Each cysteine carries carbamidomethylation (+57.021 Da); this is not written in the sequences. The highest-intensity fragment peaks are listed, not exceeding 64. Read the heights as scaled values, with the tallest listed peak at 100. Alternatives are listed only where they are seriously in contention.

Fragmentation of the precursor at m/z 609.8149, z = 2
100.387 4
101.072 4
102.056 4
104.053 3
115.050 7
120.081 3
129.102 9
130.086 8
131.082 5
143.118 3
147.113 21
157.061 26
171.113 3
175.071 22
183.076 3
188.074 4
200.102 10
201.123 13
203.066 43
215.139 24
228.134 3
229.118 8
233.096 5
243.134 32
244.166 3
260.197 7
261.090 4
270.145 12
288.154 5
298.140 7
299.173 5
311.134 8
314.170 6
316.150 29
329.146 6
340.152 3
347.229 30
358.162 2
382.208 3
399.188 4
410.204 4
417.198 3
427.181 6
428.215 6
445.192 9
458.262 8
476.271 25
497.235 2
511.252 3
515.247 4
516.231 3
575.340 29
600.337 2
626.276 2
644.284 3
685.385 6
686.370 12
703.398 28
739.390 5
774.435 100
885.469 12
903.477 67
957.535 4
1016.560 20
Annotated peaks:
147.11 y1+
260.20 y2+
347.23 y3+
476.27 y4+
575.34 y5+
703.40 y6+
774.44 y7+
903.48 y8+
1016.56 y9+
203.07 b2+
316.15 b3+
445.19 b4+
516.23 b5+
644.28 b6+
129.10 y1-H2O+
130.09 y1-NH3+
458.26 y4-H2O+
685.39 y6-H2O+
686.37 y6-NH3+
885.47 y8-H2O+
298.14 b3-H2O+
427.18 b4-H2O+
626.28 b6-H2O+
175.07 a2+
288.15 a3+
417.20 a4+
200.10 int. AQ
201.12 int. SL
215.14 int. LE-CO
228.13 int. QV
229.12 int. DL
243.13 int. LE
299.17 int. AQV
311.13 int. EAQ-H2O
314.17 int. LEA
329.15 int. EAQ
340.15 int. DLE-H2O
358.16 int. DLE
428.22 int. EAQV
101.07 Q immonium
102.06 E immonium
Candidates:
#1 SDLEAQVESLK, 99%
Molecular formula: C51H87N13O21
Calculated mass: 1217.6139 Da
Error: +1.1 ppm
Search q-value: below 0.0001
Precursor neutral mass: 1217.615 Da
Residues the ladder does not order: S1-D2

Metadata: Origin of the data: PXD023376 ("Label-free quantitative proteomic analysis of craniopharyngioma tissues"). The sample originates from Homo sapiens. The sample: material: tumor tissue; clinical group: adamantinomatous craniopharyngioma. Digestion: trypsin. Fragmentation by HCD; spectra measured on Q Exactive Plus.